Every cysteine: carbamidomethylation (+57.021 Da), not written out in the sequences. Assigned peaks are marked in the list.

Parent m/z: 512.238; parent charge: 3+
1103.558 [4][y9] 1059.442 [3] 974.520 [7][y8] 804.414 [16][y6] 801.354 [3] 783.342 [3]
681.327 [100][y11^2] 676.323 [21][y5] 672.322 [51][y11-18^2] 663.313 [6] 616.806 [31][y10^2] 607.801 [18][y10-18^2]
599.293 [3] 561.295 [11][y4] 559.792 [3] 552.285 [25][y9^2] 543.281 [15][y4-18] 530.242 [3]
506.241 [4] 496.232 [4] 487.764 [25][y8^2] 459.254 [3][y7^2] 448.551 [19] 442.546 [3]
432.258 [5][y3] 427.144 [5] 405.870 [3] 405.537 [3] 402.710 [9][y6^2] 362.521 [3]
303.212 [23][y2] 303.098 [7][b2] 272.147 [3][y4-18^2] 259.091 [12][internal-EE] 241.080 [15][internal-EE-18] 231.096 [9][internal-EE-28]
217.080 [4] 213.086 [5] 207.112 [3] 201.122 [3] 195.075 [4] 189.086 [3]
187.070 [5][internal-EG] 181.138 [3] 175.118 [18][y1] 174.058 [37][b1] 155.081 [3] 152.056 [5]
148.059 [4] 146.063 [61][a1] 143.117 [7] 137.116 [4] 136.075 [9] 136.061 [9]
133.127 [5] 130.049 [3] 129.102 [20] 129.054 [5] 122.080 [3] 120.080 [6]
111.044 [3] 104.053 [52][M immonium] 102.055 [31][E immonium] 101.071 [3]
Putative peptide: (+42.01)-MEEEGLKDEEKR (almost certain, 99%)
PTMs: acetylation on the N-terminus; Share of listed intensity explained: 77%; Bond coverage: 11 of 11; Protein match: Serine/threonine-protein kinase 38 (STK38, Q15208); Residues: 52-63

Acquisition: Sample origin: Homo sapiens. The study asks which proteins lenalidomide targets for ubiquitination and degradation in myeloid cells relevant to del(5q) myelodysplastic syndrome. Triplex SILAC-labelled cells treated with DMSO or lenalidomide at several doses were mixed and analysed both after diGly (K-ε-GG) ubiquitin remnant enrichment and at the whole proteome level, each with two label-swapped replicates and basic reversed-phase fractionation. Recorded for this sample: extract: whole proteome; method: triplex SILAC (light/medium/heavy), basic reversed-phase fractionation, Q Exactive; silac mix: light lenalidomide 1 uM, medium lenalidomide 10 uM, heavy DMSO; fraction: A. Peptides were fragmented with HCD.